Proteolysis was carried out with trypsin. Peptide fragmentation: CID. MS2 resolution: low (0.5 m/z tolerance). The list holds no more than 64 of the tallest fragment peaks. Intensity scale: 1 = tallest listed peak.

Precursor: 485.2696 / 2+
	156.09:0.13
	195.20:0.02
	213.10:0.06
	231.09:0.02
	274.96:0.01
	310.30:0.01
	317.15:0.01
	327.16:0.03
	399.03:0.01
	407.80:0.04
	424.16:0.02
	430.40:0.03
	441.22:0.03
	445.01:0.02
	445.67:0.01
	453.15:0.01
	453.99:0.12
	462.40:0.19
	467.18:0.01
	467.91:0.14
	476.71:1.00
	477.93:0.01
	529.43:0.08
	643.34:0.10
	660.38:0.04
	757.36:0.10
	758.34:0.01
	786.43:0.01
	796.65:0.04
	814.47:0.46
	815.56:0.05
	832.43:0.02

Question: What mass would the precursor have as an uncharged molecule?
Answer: Computed: 968.525 Da. Method: (m/z − 1.00728) × 2.

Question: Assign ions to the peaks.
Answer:
156.09	y1
213.10	y2
327.16	y3
441.22	y4
430.40	b2
529.43	b3
643.34	b4
757.36	b5
814.47	b6
195.20	y2-H2O
476.71	parent-H2O^2+
758.34	b5 13C
815.56	b6 13C

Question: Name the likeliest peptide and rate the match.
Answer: [TMT6plex]-SIVNNGH
How sure: very high, 99%

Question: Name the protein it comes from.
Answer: Carbonic anhydrase 2 (Ca2, P00920, Mus musculus), residues 58 to 64 (other genes whose proteins hold it: 1).

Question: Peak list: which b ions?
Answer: b2, b3, b4, b5 and b6.

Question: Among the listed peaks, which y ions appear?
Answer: y1, y2, y3 and y4.

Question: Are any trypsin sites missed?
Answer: No.